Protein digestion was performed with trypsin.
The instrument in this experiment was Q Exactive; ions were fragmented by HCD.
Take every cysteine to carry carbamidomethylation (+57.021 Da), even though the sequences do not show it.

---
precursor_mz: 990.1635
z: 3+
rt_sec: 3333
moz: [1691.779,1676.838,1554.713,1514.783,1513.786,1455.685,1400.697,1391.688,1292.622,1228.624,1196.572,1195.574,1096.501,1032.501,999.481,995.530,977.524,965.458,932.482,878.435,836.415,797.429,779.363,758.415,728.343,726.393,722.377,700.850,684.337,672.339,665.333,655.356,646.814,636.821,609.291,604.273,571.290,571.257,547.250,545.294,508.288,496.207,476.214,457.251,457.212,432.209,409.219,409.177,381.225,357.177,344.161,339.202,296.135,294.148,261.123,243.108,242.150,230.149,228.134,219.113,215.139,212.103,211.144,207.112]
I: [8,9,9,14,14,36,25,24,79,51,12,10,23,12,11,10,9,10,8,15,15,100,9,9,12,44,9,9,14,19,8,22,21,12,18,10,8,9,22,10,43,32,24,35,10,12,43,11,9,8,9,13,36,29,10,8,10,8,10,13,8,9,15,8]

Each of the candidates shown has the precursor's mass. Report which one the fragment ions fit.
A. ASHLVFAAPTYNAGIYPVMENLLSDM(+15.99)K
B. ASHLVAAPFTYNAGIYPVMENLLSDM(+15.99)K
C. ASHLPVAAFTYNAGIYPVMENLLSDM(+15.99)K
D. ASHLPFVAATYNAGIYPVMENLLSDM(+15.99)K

A
Matching the b and y ions to the spectrum gives 26 for A, 23 for B, 22 for C and 22 for D.

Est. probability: 99%
Fragment annotation:
| m/z | ion |
|---|---|
| 797.429 | b8 |
| 1292.622 | y11 |
| 1228.624 | b23-NH3++ |
| 726.393 | b7 |
| 508.288 | b5 |
| 409.219 | b4 |
| 1455.685 | y12 |
| 296.135 | b3 |
| 496.207 | y4 |
| 294.148 | y2 |
| 1400.697 | b14 |
| 476.214 | internal-PTYN |
| 1391.688 | y12-CH4SO |
| 1096.501 | y9 |
| 655.356 | b6 |
| 547.250 | internal-PTYNA |
| 646.814 | y11++ |
| 672.339 | b13++ |
| 609.291 | y5 |
| 836.415 | y7 |
| 684.337 | internal-PVMENL |
| 1514.783 | b15 13C |
| 1513.786 | b15 |
| 219.113 | internal-FA |
| 728.343 | y12++ |
| 1032.501 | y9-CH4SO |
| 636.821 | b12++ |
| 1196.572 | y10 13C |
| 432.209 | y4-CH4SO |
| 409.177 | y3 |
| 965.458 | y8 |
| 545.294 | y5-CH4SO |
| 228.134 | internal-NL |
| 995.530 | b10 |
| 242.150 | internal-AGI |
| 457.212 | internal-PVME |
| 1195.574 | y10 |
| 261.123 | internal-YP |
| 604.273 | internal-PTYNAG |
| 722.377 | y6 |
| 700.850 | b14++ |
| 381.225 | a4 |
| 571.257 | internal-PVMEN |
| 1676.838 | b16 |
| 977.524 | b10-H2O |
| 243.108 | internal-NAG |
| 230.149 | y2-CH4SO |
| 357.177 | internal-ENL |